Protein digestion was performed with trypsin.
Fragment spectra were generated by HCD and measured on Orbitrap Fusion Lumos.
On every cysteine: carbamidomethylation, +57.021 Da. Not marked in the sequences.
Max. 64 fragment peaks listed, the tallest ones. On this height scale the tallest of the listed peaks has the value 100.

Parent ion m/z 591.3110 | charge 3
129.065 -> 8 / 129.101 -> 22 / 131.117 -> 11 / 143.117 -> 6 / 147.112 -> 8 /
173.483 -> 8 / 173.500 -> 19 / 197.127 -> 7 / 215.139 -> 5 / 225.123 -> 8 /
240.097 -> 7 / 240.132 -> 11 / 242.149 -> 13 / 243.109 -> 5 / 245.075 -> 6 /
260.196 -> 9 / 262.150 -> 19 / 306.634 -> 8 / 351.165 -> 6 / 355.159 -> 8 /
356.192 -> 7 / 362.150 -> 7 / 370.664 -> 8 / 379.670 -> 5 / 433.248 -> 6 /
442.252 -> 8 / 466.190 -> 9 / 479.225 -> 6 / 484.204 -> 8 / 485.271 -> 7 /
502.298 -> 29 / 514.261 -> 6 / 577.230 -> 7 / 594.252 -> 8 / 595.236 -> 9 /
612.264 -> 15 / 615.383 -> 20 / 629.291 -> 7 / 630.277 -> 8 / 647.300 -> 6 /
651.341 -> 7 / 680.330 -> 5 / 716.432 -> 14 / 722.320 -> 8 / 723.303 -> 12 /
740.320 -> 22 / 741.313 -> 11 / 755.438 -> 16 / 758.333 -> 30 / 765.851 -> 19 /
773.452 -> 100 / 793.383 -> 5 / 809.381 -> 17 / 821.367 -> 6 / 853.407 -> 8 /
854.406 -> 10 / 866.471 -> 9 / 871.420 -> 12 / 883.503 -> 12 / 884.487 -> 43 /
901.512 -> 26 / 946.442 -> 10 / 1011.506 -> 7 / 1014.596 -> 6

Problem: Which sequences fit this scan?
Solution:
1) EKDEQQLQGTINQLK	99%

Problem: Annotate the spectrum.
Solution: y7 = 773.452; y8-NH3 = 884.487; b6 = 758.333; y4 = 502.298; y8 = 901.512; y1-H2O = 129.101; b6-H2O = 740.320; y5 = 615.383; y7-H2O = 755.438; b5-H2O = 612.264; y6 = 716.432; internal-QL = 242.149; y8-H2O = 883.503; b7 = 871.420; b2-H2O = 240.132; b6-NH3 = 741.313; y2 = 260.196; b5 = 630.277; y8-H2O++ = 442.252; b6-H2O++ = 370.664; b5-H2O++ = 306.634; y1 = 147.112; b3-H2O = 355.159; b4-H2O = 484.204; b7-H2O = 853.407; internal-INQ = 356.192; internal-TI-H2O = 197.127; y4-NH3 = 485.271; y9 = 1014.596; internal-DE = 245.075; b6++ = 379.670; internal-TI = 215.139; internal-NQ = 243.109